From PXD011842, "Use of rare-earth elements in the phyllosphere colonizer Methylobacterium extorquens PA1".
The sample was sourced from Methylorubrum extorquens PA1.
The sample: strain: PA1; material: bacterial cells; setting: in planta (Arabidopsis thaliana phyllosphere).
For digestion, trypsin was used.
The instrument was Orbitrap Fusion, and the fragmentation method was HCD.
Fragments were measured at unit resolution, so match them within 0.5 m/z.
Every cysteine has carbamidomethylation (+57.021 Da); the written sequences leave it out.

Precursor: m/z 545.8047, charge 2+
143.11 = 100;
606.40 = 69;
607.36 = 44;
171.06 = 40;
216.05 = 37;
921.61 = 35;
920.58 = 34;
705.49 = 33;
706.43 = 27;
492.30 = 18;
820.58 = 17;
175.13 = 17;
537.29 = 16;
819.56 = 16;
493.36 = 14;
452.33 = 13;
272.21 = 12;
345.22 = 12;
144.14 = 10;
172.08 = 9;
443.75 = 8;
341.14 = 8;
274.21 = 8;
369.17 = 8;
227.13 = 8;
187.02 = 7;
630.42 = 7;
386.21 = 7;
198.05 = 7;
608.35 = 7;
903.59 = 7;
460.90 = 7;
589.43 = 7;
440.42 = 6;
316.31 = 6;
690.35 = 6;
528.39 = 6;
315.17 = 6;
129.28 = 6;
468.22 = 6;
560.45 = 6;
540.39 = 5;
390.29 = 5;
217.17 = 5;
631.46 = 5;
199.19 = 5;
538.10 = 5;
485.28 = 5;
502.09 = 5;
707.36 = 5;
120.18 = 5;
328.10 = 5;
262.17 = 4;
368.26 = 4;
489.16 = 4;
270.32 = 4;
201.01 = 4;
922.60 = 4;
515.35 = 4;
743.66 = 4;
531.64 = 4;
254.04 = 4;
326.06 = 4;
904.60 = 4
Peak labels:
mz,ion
175.13,y1
274.21,y2
345.22,y3
492.30,y4
606.40,y5
705.49,y6
819.56,y7
920.58,y8
171.06,b2
272.21,b3
386.21,b4
485.28,b5
589.43,y5-NH3
903.59,y8-NH3
368.26,b4-H2O
369.17,b4-NH3
468.22,b5-NH3
143.11,a2
120.18,immonium F
904.60,y8-NH3 isotope
Possible identities:
- AVTNVNFAVR, near certain, 99%
Modified residues: none; Molecular formula: C48H79N15O14; Mass error: +1.6 ppm; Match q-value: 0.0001